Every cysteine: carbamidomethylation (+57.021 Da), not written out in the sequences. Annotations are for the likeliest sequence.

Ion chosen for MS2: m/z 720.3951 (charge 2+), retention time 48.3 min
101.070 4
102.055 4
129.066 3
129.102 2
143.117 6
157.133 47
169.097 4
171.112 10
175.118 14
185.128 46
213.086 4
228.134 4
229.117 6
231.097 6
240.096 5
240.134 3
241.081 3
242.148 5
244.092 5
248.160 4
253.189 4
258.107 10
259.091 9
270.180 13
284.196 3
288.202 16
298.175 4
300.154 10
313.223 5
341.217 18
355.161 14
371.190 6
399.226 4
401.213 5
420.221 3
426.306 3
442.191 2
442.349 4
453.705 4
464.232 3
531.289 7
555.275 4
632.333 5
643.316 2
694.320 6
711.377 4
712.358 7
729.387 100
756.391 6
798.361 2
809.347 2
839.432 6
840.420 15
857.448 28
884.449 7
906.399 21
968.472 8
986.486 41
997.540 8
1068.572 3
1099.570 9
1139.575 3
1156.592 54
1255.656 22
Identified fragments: 101.070 (immonium Q), 102.055 (immonium E), 143.117 (int GL-CO), 157.133 (a2), 171.112 (int GL), 175.118 (y1), 185.128 (b2), 240.096 (int EQ-H2O), 244.092 (int GGE), 258.107 (int EQ), 270.180 (int IVG), 284.196 (b3), 288.202 (y2), 313.223 (a4), 341.217 (b4), 355.161 (int EQP), 399.226 (int VGLE), 420.221 (y8-H2O^2+), 442.191 (int PTGGE), 531.289 (y5), 555.275 (int PTGGEI), 632.333 (y6), 711.377 (y7-H2O), 712.358 (y7-NH3), 729.387 (y7), 839.432 (y8-H2O), 840.420 (y8-NH3), 857.448 (y8), 968.472 (y9-H2O), 986.486 (y9), 1099.570 (y10), 1139.575 (y11-NH3), 1156.592 (y11), 1255.656 (y12)
Best hit: AIVGLEQPTGGEIR [99%]
PTMs: none
Monoisotopic mass: 1438.7780 Da
Matched intensity: 78%
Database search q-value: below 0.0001
Protein match: ABC transporter domain-containing protein (HMPREF9195_01698, A0AA87NQH4)
Protein positions: 59-72
Looks chimeric with: LDAAALQLNQPER (2+, m/z 719.89): 229.117 (b2), 300.154 (b3), 371.190 (b4), 401.213 (y3), 643.316 (y5), 997.540 (y8), 1068.572 (y9)

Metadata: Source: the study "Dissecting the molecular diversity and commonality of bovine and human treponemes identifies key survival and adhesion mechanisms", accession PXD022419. Recorded for this sample: material: cell pellet. The sample was digested using trypsin. Analysis was carried out on Q Exactive.